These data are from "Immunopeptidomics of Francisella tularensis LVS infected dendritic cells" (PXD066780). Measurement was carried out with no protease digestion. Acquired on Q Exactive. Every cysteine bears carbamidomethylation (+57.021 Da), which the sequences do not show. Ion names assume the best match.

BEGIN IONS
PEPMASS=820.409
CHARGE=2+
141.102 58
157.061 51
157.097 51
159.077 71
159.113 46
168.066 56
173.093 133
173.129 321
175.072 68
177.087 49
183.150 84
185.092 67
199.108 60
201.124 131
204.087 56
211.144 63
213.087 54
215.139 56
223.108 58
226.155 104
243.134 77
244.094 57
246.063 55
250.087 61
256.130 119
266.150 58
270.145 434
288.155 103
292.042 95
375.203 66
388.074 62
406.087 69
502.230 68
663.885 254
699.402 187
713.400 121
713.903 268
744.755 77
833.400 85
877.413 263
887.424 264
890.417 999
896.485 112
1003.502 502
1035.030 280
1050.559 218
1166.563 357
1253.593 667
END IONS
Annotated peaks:
y8 833.40
y9 +G 890.42
y10 +I 1003.50
y11 +Y 1166.56
y12 +S 1253.59
b2 +SL 201.12
b3 +S 288.16
b10 1050.56
b3-H2O 270.15
a2 173.13
int. AS 159.08
int. PAS 256.13
Best match: SLSVSYIGSRPASNMA
How sure: 99%
Alternative assignments: none in contention
Calculated mass: 1638.8036 Da; Matched intensity: 53%; Cleavages seen: 8 of 15; Source protein: Alpha-2-macroglobulin (A2M, Q7SIH1); Protein positions: 1401-1416; Observed mass: 1638.803 Da